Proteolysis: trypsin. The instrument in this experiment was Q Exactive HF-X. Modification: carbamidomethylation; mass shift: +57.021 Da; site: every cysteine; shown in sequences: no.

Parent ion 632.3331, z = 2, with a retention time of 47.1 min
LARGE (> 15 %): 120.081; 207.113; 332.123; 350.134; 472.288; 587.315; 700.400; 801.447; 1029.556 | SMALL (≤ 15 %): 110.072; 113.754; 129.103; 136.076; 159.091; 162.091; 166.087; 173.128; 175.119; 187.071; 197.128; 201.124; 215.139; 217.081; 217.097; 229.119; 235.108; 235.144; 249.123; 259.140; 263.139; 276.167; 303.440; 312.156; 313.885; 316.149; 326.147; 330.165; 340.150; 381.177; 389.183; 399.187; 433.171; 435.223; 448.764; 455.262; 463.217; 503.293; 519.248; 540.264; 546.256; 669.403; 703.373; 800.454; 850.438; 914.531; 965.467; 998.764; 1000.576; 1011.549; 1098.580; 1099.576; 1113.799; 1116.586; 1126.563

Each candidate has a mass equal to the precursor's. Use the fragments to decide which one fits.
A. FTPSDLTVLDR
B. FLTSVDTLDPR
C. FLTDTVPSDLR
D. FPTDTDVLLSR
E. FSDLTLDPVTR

E; FSDLTLDPVTR.

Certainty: 0.99
Fragment ions:
472.288  y4
120.081  immonium F
801.447  y7
350.134  b3
700.400  y6
587.315  y5
332.123  b3-H2O
1029.556  y9
207.113  a2
914.531  y8
1116.586  y10
235.108  b2
175.119  y1
201.124  internal-VT
217.097  b2-H2O
455.262  y4-NH3
435.223  a4
215.139  internal-LT
229.119  internal-DL
312.156  internal-DPV
197.128  internal-PV
330.165  internal-DLT
1011.549  y9-H2O
173.128  internal-VT-CO
316.149  internal-SDL
463.217  b4
546.256  b5-H2O
276.167  y2
448.764  y8-H2O++
1098.580  y10-H2O
259.140  y2-NH3